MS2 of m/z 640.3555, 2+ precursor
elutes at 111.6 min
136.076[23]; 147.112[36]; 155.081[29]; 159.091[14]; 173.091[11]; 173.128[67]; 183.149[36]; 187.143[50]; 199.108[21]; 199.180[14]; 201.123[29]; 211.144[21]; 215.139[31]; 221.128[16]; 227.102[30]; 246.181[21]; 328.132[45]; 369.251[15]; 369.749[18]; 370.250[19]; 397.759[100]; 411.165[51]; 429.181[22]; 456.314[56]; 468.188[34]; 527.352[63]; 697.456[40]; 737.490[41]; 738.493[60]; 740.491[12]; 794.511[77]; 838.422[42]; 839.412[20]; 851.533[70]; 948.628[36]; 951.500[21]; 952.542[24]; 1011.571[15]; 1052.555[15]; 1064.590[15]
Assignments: 147.112 is y1 +K, 246.181 is y2 +V, 456.314 is y4 +PI, 527.352 is y5 +A, 697.456 is y7 +GI, 794.511 is y8 +P, 397.759 is y8 2+, 851.533 is y9 +G, 328.132 is b3 +C(pyrocam)LA, 429.181 is b4 +T, 411.165 is b4-H2O, 468.188 is b5-H2O, 155.081 is internal GP, 173.091 is internal AT, 183.149 is internal PI-CO, 211.144 is internal PI
Best match: C(pyrocam)LATGPGIAPIVK - 0.70

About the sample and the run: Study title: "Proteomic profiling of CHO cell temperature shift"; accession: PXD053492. The sample material stems from Cricetulus griseus. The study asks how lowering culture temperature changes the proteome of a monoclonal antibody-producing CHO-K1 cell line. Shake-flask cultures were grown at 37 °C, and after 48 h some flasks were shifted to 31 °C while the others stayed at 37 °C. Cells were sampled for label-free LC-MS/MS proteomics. Sample conditions: strain: CHO-K1 (monoclonal antibody producing); material: cells; medium: SFM-II; treatment: temperature shift to 31 °C. enzyme=trypsin. Instrument = Orbitrap Eclipse; fragmentation = HCD.